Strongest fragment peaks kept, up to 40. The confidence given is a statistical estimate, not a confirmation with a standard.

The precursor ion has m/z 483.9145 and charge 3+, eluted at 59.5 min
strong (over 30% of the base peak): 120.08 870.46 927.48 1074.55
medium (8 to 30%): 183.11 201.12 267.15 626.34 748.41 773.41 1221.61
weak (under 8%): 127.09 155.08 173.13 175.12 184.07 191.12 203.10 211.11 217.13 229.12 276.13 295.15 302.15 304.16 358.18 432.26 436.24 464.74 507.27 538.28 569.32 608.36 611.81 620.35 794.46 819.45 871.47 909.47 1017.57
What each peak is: 120.08 (F immonium) | 127.09 (internal GP-CO) | 155.08 (internal GP) | 175.12 (y1) | 201.12 (a2) | 211.11 (b2-H2O) | 229.12 (b2) | 267.15 (internal FF-CO) | 295.15 (internal FF) | 302.15 (internal FGP) | 304.16 (y2) | 358.18 (b3-H2O) | 432.26 (y3) | 569.32 (y4) | 626.34 (y5) | 773.41 (y6) | 870.46 (y7) | 909.47 (y8-H2O) | 927.48 (y8) | 1074.55 (y9) | 1221.61 (y10)
Shortlist:
1. EVFFGPFGHKER, probability 99%
Monoisotopic mass: 1448.7201 Da | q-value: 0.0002 | Source protein: G2 and S phase-expressed protein 1 (GTSE1, Q9NYZ3) | Position in protein: 52-63

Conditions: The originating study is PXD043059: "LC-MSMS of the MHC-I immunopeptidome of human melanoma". The sample was taken from Homo sapiens. Conditions of this sample: extract: MHC class I immunoprecipitated peptides. Which protease was used? None; the peptides were measured undigested. Acquired on orbitrap.